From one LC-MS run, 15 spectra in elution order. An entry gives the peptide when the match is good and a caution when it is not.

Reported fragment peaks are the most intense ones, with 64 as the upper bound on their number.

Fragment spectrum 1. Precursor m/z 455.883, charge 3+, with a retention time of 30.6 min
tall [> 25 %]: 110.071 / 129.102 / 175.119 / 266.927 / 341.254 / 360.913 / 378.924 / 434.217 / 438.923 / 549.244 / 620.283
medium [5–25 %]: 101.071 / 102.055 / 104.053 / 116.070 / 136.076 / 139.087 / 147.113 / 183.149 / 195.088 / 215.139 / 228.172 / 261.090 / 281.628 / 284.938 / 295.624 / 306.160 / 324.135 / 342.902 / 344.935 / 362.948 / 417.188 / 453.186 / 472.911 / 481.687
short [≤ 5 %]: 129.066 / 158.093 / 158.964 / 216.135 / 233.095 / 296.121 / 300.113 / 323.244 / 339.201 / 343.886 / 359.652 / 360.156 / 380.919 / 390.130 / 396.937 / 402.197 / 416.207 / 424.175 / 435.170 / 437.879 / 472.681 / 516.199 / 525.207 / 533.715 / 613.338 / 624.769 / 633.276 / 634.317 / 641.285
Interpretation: VKMEEQADQMR isolated at M+1, probability 0.99
Cleavages seen: 7 of 10
What each peak is:
175.119,y1
306.160,y2
434.217,y3
549.244,y4
620.283,y5
633.276,y10++
228.172,b2
158.093,y1-NH3
416.207,y3-H2O
417.188,y3-NH3
624.769,y10-NH3++
101.071,Imm-Q
102.055,Imm-E
104.053,Imm-M

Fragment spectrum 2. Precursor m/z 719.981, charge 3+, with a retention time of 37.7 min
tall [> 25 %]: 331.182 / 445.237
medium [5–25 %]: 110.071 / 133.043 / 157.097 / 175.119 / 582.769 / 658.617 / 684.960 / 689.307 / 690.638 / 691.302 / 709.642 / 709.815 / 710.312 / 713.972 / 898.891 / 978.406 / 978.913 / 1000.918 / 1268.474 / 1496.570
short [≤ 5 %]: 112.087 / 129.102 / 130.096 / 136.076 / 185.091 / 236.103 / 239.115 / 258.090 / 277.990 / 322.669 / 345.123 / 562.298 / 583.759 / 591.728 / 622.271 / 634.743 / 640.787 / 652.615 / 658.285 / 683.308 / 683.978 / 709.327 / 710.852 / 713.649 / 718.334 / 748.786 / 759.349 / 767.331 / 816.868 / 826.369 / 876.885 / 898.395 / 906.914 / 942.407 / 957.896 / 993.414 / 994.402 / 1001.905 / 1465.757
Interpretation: SPC[Carbamidomethyl]YVDRDC[Carbamidomethyl]DLDVAC[Carbamidomethyl]RR isolated at M+1, probability 0.99
Cleavages seen: 9 of 16
What each peak is:
175.119,y1
562.298,y4
331.182,y5++
445.237,y7++
582.769,y9++
718.334,y11++
906.914,y14++
658.285,y15+++
690.638,y16+++
185.091,b2
345.123,b3
993.414,b8
1268.474,b10
634.743,b10++
1496.570,b12
748.786,b12++
322.669,y5-NH3++
759.349,y6-NH3
709.327,y11-H2O++
709.815,y11-NH3++
767.331,y12-NH3++
816.868,y13-NH3++
898.395,y14-NH3++
978.406,y15-NH3++
157.097,a2
713.649,prec-H2O+++
713.972,prec-NH3+++
258.090,int. PC[Carbamidomethyl]
112.087,Imm-R-NH3
133.043,Imm-C(cam)
136.076,Imm-Y
658.617,y15+++ isotope
710.312,y11-NH3++ isotope
898.891,y14-NH3++ isotope
978.913,y15-NH3++ isotope

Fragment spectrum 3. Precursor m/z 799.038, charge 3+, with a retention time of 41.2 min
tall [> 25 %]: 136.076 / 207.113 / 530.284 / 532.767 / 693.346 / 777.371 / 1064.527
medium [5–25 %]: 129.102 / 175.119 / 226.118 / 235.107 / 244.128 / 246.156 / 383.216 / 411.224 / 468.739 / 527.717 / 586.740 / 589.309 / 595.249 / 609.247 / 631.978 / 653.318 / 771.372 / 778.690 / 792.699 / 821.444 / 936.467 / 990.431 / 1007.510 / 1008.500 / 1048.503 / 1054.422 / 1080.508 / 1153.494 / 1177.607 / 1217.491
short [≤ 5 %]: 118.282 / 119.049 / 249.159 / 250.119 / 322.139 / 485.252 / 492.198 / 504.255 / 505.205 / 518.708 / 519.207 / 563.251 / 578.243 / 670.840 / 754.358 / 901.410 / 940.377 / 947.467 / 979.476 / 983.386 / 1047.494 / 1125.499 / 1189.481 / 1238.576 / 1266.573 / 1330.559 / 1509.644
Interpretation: AYSDM[Oxidation]REANYIGADKYFHAR isolated at M+1, probability 0.99
Cleavages seen: 15 of 19
What each peak is:
175.119,y1
246.156,y2
383.216,y3
530.284,y4
693.346,y5
821.444,y6
411.224,y6++
936.467,y7
468.739,y7++
1007.510,y8
504.255,y8++
1064.527,y9
532.767,y9++
1177.607,y10
589.309,y10++
670.840,y11++
979.476,y16++
1080.508,y18++
235.107,b2
322.139,b3
940.377,b8
1054.422,b9
527.717,b9++
1217.491,b10
609.247,b10++
1330.559,b11
1047.494,y9-NH3
947.467,y16-CH4SO++
1048.503,y18-CH4SO++
990.431,b9-CH4SO
518.708,b9-H2O++
519.207,b9-NH3++
1153.494,b10-CH4SO
1266.573,b11-CH4SO
207.113,a2
777.371,prec-CH4SO+++
792.699,prec-H2O+++
244.128,int. DK
136.076,Imm-Y

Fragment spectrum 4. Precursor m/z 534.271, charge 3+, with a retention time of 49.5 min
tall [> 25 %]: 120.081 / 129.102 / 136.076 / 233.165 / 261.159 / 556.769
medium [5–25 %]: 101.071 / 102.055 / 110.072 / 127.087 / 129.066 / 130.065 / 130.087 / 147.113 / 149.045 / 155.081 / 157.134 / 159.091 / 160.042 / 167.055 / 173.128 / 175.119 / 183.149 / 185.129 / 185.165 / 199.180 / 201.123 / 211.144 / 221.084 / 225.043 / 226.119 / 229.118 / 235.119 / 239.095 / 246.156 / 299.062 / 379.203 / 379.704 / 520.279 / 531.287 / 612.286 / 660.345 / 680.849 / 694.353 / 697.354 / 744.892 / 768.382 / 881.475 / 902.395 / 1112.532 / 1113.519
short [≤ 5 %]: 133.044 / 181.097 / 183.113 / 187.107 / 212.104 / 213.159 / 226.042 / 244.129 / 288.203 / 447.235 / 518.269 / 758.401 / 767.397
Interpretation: FLVEPISC[Carbamidomethyl]HAWNK, probability 0.99
Cleavages seen: 6 of 12
What each peak is:
147.113,y1
447.235,y3
518.269,y4
902.395,y7
1112.532,y9
556.769,y9++
261.159,b2
129.102,y1-H2O
130.087,y1-NH3
244.129,y2-NH3
612.286,y10-H2O++
233.165,a2
173.128,int. IS-CO
183.113,int. IS-H2O
183.149,int. PI-CO
185.165,int. LV-CO
201.123,int. IS
211.144,int. PI
213.159,int. LV
229.118,int. VE
102.055,Imm-E
110.072,Imm-H
120.081,Imm-F
133.044,Imm-C(cam)
159.091,Imm-W

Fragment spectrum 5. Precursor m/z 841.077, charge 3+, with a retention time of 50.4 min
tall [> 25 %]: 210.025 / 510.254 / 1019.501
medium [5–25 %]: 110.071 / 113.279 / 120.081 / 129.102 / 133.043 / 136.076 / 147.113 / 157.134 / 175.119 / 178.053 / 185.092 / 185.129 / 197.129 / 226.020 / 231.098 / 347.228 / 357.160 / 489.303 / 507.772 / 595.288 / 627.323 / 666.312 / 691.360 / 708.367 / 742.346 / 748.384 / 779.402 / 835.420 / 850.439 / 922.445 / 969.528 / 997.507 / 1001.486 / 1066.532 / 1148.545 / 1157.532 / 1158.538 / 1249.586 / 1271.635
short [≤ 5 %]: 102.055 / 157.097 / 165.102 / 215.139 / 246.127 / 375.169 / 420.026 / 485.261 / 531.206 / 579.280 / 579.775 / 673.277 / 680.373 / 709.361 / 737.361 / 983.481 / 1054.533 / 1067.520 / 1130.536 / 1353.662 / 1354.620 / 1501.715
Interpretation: LASGEHIAAFC[Carbamidomethyl]LTEPSSGSDAASIK isolated at M+2, probability 0.99
Cleavages seen: 17 of 24
What each peak is:
147.113,y1
347.228,y3
489.303,y5
691.360,y7
748.384,y8
835.420,y9
922.445,y10
1019.501,y11
510.254,y11++
1148.545,y12
1249.586,y13
185.129,b2
595.288,b6
708.367,b7
779.402,b8
850.439,b9
997.507,b10
1157.532,b11
579.280,b11++
129.102,y1-H2O
1001.486,y11-H2O
1130.536,y12-H2O
1353.662,b13-H2O
157.134,a2
680.373,a7
157.097,int. PS-CO
185.092,int. PS
197.129,int. LT-H2O
215.139,int. LT
231.098,int. TE
357.160,int. C[Carbamidomethyl]LT-H2O
375.169,int. C[Carbamidomethyl]LT
531.206,int. PSSGSD
102.055,Imm-E
110.071,Imm-H
120.081,Imm-F
133.043,Imm-C(cam)
1158.538,b11 isotope

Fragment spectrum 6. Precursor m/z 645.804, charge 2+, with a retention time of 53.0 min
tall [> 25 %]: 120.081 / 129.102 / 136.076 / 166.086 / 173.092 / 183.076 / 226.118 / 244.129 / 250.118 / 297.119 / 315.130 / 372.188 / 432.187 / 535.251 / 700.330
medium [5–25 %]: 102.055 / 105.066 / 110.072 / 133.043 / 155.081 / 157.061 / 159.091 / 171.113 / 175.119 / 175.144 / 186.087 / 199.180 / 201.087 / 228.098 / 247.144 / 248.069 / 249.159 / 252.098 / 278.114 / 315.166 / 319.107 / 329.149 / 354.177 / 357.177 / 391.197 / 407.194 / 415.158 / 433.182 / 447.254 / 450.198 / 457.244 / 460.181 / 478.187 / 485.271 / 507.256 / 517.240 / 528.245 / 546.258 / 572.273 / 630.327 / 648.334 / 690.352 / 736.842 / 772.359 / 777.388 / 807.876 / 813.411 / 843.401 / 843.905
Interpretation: EANYIGADKYF, probability 0.99
Cleavages seen: 8 of 10
What each peak is:
166.086,y1
329.149,y2
457.244,y3
572.273,y4
700.330,y6
813.411,y7
201.087,b2
315.130,b3
183.076,b2-H2O
297.119,b3-H2O
460.181,b4-H2O
102.055,a1
173.092,a2
171.113,int. IG
186.087,int. AN
244.129,int. DK
250.118,int. NY-CO
278.114,int. NY
315.166,int. ADK
357.177,int. IGAD
372.188,int. GADK
391.197,int. NYI
407.194,int. DKY
120.081,Imm-F
136.076,Imm-Y

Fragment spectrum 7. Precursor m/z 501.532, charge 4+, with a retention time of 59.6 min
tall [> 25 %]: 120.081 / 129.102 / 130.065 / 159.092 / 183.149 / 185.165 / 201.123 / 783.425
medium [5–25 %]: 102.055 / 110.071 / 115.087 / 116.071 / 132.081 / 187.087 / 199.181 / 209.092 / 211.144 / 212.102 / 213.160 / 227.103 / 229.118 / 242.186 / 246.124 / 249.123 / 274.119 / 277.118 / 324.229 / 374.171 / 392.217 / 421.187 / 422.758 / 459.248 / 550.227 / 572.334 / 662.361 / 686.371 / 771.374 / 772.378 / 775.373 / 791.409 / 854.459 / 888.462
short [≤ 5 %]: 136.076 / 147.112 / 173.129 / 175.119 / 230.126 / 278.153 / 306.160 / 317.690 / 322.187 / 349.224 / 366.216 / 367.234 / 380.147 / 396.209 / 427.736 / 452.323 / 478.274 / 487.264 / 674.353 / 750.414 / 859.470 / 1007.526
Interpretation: VLLSLEHGLWAPNLHFR isolated at M+1, probability 0.99
Cleavages seen: 9 of 16
What each peak is:
175.119,y1
322.187,y2
459.248,y3
230.126,y3++
572.334,y4
686.371,y5
783.425,y6
392.217,y6++
854.459,y7
427.736,y7++
674.353,y11++
213.160,b2
278.153,y4-NH3++
185.165,a2
102.055,Imm-E
110.071,Imm-H
120.081,Imm-F
159.092,Imm-W

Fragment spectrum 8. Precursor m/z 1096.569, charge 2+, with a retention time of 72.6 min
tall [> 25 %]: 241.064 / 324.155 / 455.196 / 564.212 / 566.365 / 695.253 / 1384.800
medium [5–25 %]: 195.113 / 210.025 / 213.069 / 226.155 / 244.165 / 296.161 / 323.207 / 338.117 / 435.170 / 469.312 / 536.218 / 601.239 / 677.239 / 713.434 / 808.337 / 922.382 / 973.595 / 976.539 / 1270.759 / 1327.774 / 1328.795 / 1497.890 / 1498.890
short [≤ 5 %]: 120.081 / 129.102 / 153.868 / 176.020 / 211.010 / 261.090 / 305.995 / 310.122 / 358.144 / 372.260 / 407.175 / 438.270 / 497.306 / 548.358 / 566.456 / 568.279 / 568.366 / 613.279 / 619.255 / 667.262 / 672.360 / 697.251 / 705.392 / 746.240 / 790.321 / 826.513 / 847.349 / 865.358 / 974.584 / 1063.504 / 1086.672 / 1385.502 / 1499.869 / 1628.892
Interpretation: C[Pyro-carbamidomethyl]PPPEMLGGPSIFIFPPKPK, probability 0.75 or anything else, probability 0.25
What each peak is:
244.165,y2
372.260,y3
469.312,y4
566.365,y5
713.434,y6
826.513,y7
973.595,y8
1086.672,y9
1270.759,y11
1327.774,y12
1384.800,y13
1497.890,y14
976.539,y18++
241.064,b2
338.117,b3
435.170,b4
564.212,b5
695.253,b6
808.337,b7
865.358,b8
922.382,b9
129.102,y1-H2O
226.155,y2-H2O
677.239,b6-H2O
790.321,b7-H2O
847.349,b8-H2O
213.069,a2
310.122,a3
407.175,a4
536.218,a5
667.262,a6
195.113,int. PP
261.090,int. EM
323.207,int. PPK
324.155,int. PPE
358.144,int. PEM
455.196,int. PPEM
568.279,int. PPEML
705.392,int. PSIFIF
120.081,Imm-F
1498.890,y14 isotope

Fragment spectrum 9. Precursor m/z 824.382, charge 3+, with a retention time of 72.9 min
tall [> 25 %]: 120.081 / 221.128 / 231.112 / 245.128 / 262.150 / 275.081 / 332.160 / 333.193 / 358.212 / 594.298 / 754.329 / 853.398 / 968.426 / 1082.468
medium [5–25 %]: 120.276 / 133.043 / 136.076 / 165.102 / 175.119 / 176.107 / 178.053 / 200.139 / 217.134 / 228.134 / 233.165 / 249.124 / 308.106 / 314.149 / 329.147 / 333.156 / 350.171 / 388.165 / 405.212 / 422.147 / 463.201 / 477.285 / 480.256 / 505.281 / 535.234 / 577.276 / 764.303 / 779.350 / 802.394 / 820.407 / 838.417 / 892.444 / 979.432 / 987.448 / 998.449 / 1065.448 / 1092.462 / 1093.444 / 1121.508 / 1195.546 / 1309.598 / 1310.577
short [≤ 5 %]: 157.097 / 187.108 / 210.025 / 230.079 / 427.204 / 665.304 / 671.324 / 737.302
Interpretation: FTTMP[Oxidation]FLFC[Carbamidomethyl]NINDVC[Carbamidomethyl]NFASR isolated at M+1, probability 0.70 or FTTM[Oxidation]PFLFC[Carbamidomethyl]NINDVC[Carbamidomethyl]NFASR isolated at M+1, probability 0.20
Too few site-determining ions to place the modification firmly.
What each peak is (best match):
175.119,y1
262.150,y2
333.193,y3
480.256,y4
594.298,y5
754.329,y6
853.398,y7
427.204,y7++
968.426,y8
1082.468,y9
1195.546,y10
1309.598,y11
249.124,b2
350.171,b3
245.128,y2-NH3
577.276,y5-NH3
737.302,y6-NH3
1065.448,y9-NH3
231.112,b2-H2O
332.160,b3-H2O
463.201,b4-H2O
221.128,a2
200.139,int. NI-CO
228.134,int. NI
230.079,int. ND
275.081,int. C[Carbamidomethyl]N
308.106,int. FC[Carbamidomethyl]
329.147,int. NDV
333.156,int. NFA
388.165,int. C[Carbamidomethyl]NI
422.147,int. FC[Carbamidomethyl]N
535.234,int. LFC[Carbamidomethyl]N
120.081,Imm-F
133.043,Imm-C(cam)

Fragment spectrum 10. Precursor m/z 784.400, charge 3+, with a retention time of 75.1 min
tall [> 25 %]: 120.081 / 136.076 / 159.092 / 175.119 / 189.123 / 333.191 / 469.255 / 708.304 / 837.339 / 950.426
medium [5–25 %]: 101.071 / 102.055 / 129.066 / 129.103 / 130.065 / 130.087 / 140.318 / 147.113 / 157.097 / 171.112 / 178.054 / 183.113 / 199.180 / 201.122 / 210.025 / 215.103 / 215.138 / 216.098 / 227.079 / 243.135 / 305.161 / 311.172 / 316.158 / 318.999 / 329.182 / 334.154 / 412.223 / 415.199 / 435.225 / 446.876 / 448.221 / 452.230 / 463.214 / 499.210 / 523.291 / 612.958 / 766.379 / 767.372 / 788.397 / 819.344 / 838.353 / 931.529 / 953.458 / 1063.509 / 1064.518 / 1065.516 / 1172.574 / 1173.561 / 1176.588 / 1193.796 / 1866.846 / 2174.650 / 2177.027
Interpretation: ISQLTNMGPTELLIEMEDWK isolated at M+3, probability 0.90
Cleavages seen: 11 of 19
What each peak is:
147.113,y1
333.191,y2
448.221,y3
708.304,y5
837.339,y6
950.426,y7
1063.509,y8
1176.588,y9
201.122,b2
329.182,b3
788.397,b7
1172.574,b11
129.103,y1-H2O
130.087,y1-NH3
216.098,y3-NH3++
819.344,y6-H2O
1065.516,y18-H2O++
183.113,b2-H2O
311.172,b3-H2O
101.071,Imm-Q
102.055,Imm-E
159.092,Imm-W
1064.518,y8 isotope

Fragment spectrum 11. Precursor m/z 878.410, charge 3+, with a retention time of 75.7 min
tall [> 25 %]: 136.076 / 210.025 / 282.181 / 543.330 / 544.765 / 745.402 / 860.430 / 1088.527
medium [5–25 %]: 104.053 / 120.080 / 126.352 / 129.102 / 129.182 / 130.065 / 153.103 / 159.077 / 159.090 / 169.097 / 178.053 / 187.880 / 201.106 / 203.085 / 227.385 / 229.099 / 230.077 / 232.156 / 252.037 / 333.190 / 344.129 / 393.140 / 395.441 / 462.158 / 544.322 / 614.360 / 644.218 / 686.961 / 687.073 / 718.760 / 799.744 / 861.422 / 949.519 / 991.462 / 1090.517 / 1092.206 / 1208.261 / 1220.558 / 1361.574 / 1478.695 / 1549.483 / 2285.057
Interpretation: NDYSYWLSTPALMPMDMAPITGR isolated at M+3, probability 0.90
Cleavages seen: 9 of 22
What each peak is:
333.190,y3
543.330,y5
614.360,y6
745.402,y7
860.430,y8
991.462,y9
1088.527,y10
544.765,y10++
230.077,b2
393.140,b3
462.158,b4-H2O
159.077,int. TG
169.097,int. PA
201.106,int. MP-CO
203.085,int. MA
229.099,int. MP
282.181,int. PAL
344.129,int. PMD
104.053,Imm-M
136.076,Imm-Y
159.090,Imm-W

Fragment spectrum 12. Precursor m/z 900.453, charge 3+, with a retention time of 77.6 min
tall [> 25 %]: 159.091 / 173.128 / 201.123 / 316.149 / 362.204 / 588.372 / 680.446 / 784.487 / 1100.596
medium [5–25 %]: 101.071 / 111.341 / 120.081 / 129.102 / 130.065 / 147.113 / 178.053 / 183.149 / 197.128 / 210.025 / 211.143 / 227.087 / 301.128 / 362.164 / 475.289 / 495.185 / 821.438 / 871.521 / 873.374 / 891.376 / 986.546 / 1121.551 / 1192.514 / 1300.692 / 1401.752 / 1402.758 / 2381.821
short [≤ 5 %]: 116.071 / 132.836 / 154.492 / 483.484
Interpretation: TVDM[Oxidation]TDFVNWATSLNDSPVLISQK isolated at M+2, probability 0.80 or TVDM[Oxidation]TDFVN[Deamidated]WATSLNDSPVLISQK isolated at M+1, probability 0.05 or anything else, probability 0.15
The 1 Da shift has two readings: isotope or deamidation.
What each peak is (best match):
147.113,y1
362.204,y3
475.289,y4
588.372,y5
784.487,y7
871.521,y8
986.546,y9
1100.596,y10
1300.692,y12
1401.752,y13
201.123,b2
316.149,b3
129.102,y1-H2O
821.438,y15-NH3++
173.128,a2
197.128,int. PV
301.128,int. NW
101.071,Imm-Q
120.081,Imm-F
159.091,Imm-W
1402.758,y13 isotope

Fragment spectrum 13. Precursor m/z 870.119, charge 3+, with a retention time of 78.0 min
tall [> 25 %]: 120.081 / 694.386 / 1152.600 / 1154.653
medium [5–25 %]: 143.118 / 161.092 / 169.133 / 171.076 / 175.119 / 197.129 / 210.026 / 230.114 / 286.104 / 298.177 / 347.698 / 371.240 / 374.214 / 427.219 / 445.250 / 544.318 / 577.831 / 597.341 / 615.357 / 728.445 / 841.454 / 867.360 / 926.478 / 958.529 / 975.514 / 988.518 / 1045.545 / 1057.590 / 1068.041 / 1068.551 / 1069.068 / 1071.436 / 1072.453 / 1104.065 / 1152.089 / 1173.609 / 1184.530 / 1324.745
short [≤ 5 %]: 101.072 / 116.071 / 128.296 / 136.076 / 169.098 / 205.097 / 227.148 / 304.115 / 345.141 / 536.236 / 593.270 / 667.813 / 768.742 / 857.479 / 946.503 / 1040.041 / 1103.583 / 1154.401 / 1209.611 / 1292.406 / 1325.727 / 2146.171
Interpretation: TQDVEYMFGIVGIPVTEIAVAAQR isolated at M+1, probability 0.99
Cleavages seen: 16 of 23
What each peak is:
175.119,y1
374.214,y3
445.250,y4
544.318,y5
615.357,y6
728.445,y7
857.479,y8
958.529,y9
1057.590,y10
1154.653,y11
577.831,y11++
1324.745,y13
230.114,b2
345.141,b3
867.360,b7
1071.436,b9
1184.530,b10
2146.171,y20-H2O
169.133,int. PV-CO
197.129,int. PV
205.097,int. FG
298.177,int. PVT
427.219,int. PVTE
101.072,Imm-Q
120.081,Imm-F
136.076,Imm-Y

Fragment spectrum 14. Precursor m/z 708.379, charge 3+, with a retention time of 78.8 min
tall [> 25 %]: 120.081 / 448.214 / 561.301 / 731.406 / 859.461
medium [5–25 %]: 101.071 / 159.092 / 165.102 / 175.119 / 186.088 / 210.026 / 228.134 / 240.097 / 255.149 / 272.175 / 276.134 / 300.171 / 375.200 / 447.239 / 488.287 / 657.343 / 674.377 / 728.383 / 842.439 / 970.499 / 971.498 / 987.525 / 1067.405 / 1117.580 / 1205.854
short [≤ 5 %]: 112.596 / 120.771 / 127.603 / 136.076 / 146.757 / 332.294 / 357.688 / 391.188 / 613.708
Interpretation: WLFLNLAEFQQGLIGTDR isolated at M+2, probability 0.99
Cleavages seen: 10 of 17
What each peak is:
175.119,y1
391.188,y3
448.214,y4
561.301,y5
731.406,y7
859.461,y8
300.171,b2
447.239,b3
674.377,b5
987.525,b8
357.688,y7-NH3++
842.439,y8-NH3
657.343,b5-NH3
970.499,b8-NH3
1117.580,b9-NH3
272.175,a2
186.088,int. QG
228.134,int. LN
276.134,int. FQ
375.200,int. FLN
488.287,int. LFLN
101.071,Imm-Q
120.081,Imm-F
159.092,Imm-W
971.498,b8-NH3 isotope

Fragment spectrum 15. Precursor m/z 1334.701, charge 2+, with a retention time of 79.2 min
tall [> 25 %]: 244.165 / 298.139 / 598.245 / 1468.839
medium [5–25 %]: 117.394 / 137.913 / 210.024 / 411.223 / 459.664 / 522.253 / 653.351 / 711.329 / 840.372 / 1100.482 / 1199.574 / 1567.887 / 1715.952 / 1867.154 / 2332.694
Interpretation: NADPAELELM[Oxidation]VPSPVFILAAESLPK isolated at M+1, probability 0.90
Cleavages seen: 6 of 24
What each peak is:
244.165,y2
1468.839,y14
598.245,b6
711.329,b7
840.372,b8
1100.482,b10
298.139,int. PAE
411.223,int. PAEL
653.351,int. PAELEL

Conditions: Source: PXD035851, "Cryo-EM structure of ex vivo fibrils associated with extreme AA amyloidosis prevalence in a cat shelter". Origin (species): Felis catus. Conditions of this sample: strain: domestic short hair; material: kidney; health: AA amyloidosis with renal failure; setting: animal shelter. Proteolysis: trypsin. Fragmentation by HCD; spectra measured on Q Exactive.